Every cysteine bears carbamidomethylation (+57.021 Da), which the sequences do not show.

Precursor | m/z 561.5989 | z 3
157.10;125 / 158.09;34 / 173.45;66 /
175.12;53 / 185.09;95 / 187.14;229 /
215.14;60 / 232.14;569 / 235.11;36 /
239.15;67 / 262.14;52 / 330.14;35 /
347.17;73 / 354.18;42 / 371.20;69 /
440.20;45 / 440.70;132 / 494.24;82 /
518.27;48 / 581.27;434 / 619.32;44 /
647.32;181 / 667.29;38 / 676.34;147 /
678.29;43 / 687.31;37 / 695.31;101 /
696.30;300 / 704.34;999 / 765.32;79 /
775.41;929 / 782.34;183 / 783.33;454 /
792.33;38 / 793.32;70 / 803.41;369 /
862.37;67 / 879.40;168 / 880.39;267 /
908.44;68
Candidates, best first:
1) VRDFEGVPSN(deam)SFDGR | probable
2) VRDFEGVPSNSFDGR isolated at M+1 | unlikely
Either deamidation, or the instrument picked a heavier isotope.
PTMs: deamidation on N10 | Chemical formula: C72H107N21O26 | Calculated monoisotopic mass: 1681.7696 Da | Error: +3.1 ppm | Share of listed intensity explained: 84% | Observed mass: 1681.775 Da | Order not fixed by the main ion series: V1-D3
Explained peaks, taking the likeliest candidate: {"157.10": "internal GV", "158.09": "y1-NH3+", "175.12": "y1+", "185.09": "internal PS", "232.14": "y2+", "235.11": "internal SF", "239.15": "b2-NH3+", "330.14": "y3-NH3+", "347.17": "y3+", "354.18": "b3-NH3+", "371.20": "b3+", "440.70": "y8++", "494.24": "y4+", "518.27": "b4+", "581.27": "y5+", "619.32": "a5+", "647.32": "b5+", "676.34": "a6+", "678.29": "y6-H2O+", "687.31": "b6-NH3+", "696.30": "y6+", "704.34": "b6+", "765.32": "y7-H2O+", "775.41": "a7+", "783.33": "y7+", "803.41": "b7+", "862.37": "y8-H2O+", "880.39": "y8+"}

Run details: This sample is of Fusobacterium nucleatum subsp. nucleatum ATCC 23726 origin. Experimental condition: strain: ATCC 23726; material: cells; genome: NZ_CP028109.1. Cleavage enzyme: trypsin. Run on Orbitrap Fusion, fragmented with HCD.